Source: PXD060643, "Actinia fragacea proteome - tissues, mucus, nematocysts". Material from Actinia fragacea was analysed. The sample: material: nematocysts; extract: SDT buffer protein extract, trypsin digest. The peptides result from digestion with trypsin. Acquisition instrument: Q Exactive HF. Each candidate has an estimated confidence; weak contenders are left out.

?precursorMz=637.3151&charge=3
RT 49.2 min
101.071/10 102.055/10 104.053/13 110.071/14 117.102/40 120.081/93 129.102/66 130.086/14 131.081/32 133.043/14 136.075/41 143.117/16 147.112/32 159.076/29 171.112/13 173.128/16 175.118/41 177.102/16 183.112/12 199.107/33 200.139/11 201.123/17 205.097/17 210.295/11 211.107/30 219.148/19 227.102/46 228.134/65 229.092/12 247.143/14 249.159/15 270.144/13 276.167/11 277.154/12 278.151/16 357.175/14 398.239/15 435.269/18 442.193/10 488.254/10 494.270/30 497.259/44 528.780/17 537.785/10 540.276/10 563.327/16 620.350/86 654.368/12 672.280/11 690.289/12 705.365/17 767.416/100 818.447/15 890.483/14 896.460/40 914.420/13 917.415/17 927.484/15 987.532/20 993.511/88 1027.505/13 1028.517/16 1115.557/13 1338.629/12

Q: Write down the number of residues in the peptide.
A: Its length is 16 residues.

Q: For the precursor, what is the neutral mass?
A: Result 1908.923 Da; calc: (m/z − 1.00728) × 3.

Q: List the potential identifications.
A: VQESKDETPEFGQFLR (0.99)

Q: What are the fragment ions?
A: 101.07 [Q immonium], 102.06 [E immonium], 120.08 [F immonium], 171.11 [internal-TP-CO], 175.12 [y1+], 177.10 [internal-FG-CO], 199.11 [internal-TP], 200.14 [a2+], 205.10 [internal-FG], 211.11 [b2-NH3+], 227.10 [internal-PE], 228.13 [b2+], 357.18 [b3+], 435.27 [y3+], 488.25 [y8-H2O++], 497.26 [y8++], 563.33 [y4+], 620.35 [y5+], 767.42 [y6+], 896.46 [y7+], 917.42 [b8+], 993.51 [y8+], 1338.63 [y11+]